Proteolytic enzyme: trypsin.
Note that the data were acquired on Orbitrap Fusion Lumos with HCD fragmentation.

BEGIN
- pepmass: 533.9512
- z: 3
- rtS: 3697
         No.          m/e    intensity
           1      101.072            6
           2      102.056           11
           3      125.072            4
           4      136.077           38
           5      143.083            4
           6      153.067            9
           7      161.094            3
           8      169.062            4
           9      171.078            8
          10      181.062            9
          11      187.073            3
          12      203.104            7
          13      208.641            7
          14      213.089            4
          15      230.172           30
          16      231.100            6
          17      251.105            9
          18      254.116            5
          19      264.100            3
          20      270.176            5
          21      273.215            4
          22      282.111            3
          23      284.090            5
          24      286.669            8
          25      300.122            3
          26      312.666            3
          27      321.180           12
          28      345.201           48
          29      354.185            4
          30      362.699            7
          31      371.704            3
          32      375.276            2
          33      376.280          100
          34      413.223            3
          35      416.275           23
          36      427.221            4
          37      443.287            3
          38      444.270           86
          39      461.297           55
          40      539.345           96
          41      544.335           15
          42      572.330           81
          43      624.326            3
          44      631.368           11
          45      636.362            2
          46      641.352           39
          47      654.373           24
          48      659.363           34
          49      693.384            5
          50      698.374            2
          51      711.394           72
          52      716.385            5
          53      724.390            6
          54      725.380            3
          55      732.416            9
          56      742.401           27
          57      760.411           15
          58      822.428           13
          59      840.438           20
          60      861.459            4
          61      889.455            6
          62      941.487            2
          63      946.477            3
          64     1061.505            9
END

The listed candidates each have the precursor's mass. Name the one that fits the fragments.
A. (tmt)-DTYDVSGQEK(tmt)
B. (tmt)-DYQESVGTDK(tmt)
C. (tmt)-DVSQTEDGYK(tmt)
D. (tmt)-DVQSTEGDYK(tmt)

D fits best. Counting the matched b and y ions gives 2 for A, 2 for B, 12 for C and 15 for D.

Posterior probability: 99%
Assignments: 101.072 is imm Q | 102.056 is imm E | 136.077 is imm Y | 169.062 is EG-H2O internal | 187.073 is EG internal | 203.104 is TE-CO internal | 213.089 is TE-H2O internal | 230.172 is whole tag | 231.100 is TE internal | 270.176 is y2++ | 345.201 is b1+ | 376.280 is y1+ | 416.275 is a2+ | 444.270 is b2+ | 539.345 is y2+ | 544.335 is a3+ | 572.330 is b3+ | 631.368 is a4+ | 636.362 is y3-H2O+ | 641.352 is b4-H2O+ | 654.373 is y3+ | 659.363 is b4+ | 693.384 is y4-H2O+ | 711.394 is y4+ | 732.416 is a5+ | 742.401 is b5-H2O+ | 760.411 is b5+ | 822.428 is y5-H2O+ | 840.438 is y5+ | 861.459 is a6+ | 889.455 is b6+ | 941.487 is y6+ | 946.477 is b7+ | 1061.505 is b8+